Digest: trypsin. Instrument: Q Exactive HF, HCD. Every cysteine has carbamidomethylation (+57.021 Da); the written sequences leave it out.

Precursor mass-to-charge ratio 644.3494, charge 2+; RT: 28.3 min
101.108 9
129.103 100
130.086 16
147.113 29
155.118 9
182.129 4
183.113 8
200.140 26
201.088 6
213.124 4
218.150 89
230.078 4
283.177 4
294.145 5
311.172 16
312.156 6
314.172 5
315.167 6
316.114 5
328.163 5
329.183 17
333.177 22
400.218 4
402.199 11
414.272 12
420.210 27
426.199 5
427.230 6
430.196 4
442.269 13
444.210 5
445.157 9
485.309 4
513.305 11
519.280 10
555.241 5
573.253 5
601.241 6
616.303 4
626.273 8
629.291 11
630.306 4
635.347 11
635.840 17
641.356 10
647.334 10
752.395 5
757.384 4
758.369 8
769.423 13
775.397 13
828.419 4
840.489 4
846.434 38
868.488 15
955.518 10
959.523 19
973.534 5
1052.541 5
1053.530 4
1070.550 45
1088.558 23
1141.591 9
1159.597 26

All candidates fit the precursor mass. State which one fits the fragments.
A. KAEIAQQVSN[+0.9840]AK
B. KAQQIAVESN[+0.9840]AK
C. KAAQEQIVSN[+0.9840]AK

Choice A, KAEIAQQVSN[+0.9840]AK.

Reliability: very high
Annotated peaks:
m/z 147.113: y1
m/z 218.150: y2
m/z 333.177: y3
m/z 420.210: y4
m/z 519.280: y5
m/z 647.334: y6
m/z 775.397: y7
m/z 846.434: y8
m/z 959.523: y9
m/z 1088.558: y10
m/z 1159.597: y11
m/z 200.140: b2
m/z 329.183: b3
m/z 442.269: b4
m/z 513.305: b5
m/z 641.356: b6
m/z 769.423: b7
m/z 868.488: b8
m/z 955.518: b9
m/z 1070.550: b10
m/z 1141.591: b11
m/z 129.103: y1-H2O
m/z 130.086: y1-NH3
m/z 402.199: y4-H2O
m/z 630.306: y6-NH3
m/z 315.167: y6-H2O²⁺
m/z 757.384: y7-H2O
m/z 758.369: y7-NH3
m/z 828.419: y8-H2O
m/z 182.129: b2-H2O
m/z 183.113: b2-NH3
m/z 311.172: b3-H2O
m/z 312.156: b3-NH3
m/z 752.395: b7-NH3
m/z 1052.541: b10-H2O
m/z 1053.530: b10-NH3
m/z 101.108: a1
m/z 414.272: a4
m/z 485.309: a5
m/z 635.347: precursor-H2O²⁺
m/z 635.840: precursor-NH3²⁺
m/z 201.088: int(AE)
m/z 314.172: int(AEI)
m/z 328.163: int(AQQ)
m/z 427.230: int(AQQV)
m/z 430.196: int(QVSN[+0.9840])